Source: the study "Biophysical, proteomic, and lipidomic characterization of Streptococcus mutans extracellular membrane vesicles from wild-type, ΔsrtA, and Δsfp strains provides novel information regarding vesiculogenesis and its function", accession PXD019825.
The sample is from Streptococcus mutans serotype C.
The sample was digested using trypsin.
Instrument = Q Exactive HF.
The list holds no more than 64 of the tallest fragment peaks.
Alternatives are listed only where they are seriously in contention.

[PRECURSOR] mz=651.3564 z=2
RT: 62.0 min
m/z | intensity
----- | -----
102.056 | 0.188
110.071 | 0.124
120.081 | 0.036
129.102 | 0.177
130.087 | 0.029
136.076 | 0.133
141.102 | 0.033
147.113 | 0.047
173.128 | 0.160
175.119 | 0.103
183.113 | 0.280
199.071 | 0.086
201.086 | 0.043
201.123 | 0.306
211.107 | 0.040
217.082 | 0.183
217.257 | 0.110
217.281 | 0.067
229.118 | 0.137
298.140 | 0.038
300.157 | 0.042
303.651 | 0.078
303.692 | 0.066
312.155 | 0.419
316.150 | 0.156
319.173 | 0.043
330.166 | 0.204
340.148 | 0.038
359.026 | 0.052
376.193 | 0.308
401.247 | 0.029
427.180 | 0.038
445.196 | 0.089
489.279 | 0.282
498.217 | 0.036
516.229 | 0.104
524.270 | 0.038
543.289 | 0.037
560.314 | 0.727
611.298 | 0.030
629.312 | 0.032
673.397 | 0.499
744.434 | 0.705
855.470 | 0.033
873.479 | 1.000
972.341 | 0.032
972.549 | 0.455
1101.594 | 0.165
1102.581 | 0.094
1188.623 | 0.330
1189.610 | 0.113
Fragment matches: y1 = 175.119; y3 = 319.173; y4 = 376.193; y5 = 489.279; y6 = 560.314; y7 = 673.397; y8 = 744.434; y9 = 873.479; y10 = 972.549; y11 = 1101.594; y12 = 1188.623; b2 = 201.123; b3 = 330.166; b6 = 629.312; y6-NH3 = 543.289; y9-H2O = 855.470; b2-H2O = 183.113; b3-H2O = 312.155; b6-H2O = 611.298; a2 = 173.128; internal SE-H2O = 199.071; internal EA = 201.086; internal EV-H2O = 211.107; internal SE = 217.082; internal EV = 229.118; internal SEV-H2O = 298.140; internal VEA = 300.157; internal SEV = 316.150; immonium E = 102.056
Shortlist: {"ISEVEAIALGGSR": "99%"}
Calculated monoisotopic mass: 1300.6987 Da